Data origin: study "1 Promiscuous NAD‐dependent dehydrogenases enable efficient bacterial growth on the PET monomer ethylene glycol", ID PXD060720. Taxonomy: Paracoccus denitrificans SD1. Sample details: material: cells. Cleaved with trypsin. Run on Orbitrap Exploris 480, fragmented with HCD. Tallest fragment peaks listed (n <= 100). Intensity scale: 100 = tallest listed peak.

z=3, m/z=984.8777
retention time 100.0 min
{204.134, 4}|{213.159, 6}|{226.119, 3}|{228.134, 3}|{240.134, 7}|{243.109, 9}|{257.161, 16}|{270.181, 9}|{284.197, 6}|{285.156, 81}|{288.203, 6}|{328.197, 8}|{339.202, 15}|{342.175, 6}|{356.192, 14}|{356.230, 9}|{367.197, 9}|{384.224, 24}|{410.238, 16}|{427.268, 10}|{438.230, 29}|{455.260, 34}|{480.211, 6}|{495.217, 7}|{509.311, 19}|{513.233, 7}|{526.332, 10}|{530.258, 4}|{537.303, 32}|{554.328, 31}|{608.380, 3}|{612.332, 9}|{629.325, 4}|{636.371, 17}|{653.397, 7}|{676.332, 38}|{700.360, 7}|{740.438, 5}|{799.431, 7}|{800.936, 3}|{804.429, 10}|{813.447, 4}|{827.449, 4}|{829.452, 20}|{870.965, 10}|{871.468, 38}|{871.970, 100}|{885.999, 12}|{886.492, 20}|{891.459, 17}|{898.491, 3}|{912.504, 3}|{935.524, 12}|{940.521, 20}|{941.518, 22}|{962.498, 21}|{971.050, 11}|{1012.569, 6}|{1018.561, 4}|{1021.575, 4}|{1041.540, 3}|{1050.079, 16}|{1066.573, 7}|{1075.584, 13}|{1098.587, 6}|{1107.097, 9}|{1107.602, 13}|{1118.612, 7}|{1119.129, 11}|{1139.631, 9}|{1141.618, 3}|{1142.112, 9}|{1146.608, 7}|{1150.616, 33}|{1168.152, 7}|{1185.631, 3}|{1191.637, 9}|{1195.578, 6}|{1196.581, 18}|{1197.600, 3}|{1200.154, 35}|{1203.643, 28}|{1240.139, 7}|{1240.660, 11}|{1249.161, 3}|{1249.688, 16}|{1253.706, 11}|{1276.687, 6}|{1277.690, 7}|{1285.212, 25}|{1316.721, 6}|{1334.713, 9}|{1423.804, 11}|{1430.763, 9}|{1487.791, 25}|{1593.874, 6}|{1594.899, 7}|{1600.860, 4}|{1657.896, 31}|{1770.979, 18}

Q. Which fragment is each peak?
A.
y2 204.134
y4 480.211
y6 676.332
y7 804.429
y8 891.459
y9 962.498
y10 1075.584
y11 1146.608
y12 1203.643
y13 1316.721
y14 1430.763
y15 1487.791
y16 1600.860
y16^2+ 800.936
y17 1657.896
y17^2+ 829.452
y18 1770.979
y18^2+ 885.999
y19^2+ 935.524
y20^2+ 971.050
y21^2+ 1021.575
y22^2+ 1050.079
y23^2+ 1107.097
y24^2+ 1150.616
y25^2+ 1200.154
y26^2+ 1249.688
y27^2+ 1285.212
b3 285.156
b4 384.224
b5 455.260
b6 554.328
b7 653.397
b8 740.438
y6-64 612.332
y12-18 1185.631
y21-18^2+ 1012.569
y23-17^2+ 1098.587
y24-64^2+ 1118.612
y24-18^2+ 1141.618
y24-17^2+ 1142.112
y25-64^2+ 1168.152
y25-17^2+ 1191.637
y27-17^2+ 1276.687
b4-17 367.197
b5-17 438.230
b6-17 537.303
b7-17 636.371
a3 257.161
a4 356.230
a5 427.268
a6 526.332
int(LV) 213.159
int(NL) 228.134
int(VAV) 270.181
int(LVA) 284.197
int(GLGN) 342.175
int(NIGA) 356.192
y18^2+ M+1 886.492
y23^2+ M+1 1107.602

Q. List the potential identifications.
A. GNLVAVVSNGTAVLGLGNIGALASKPVM[+15.9949]EGK
Reliability: near certain
Other possibilities: none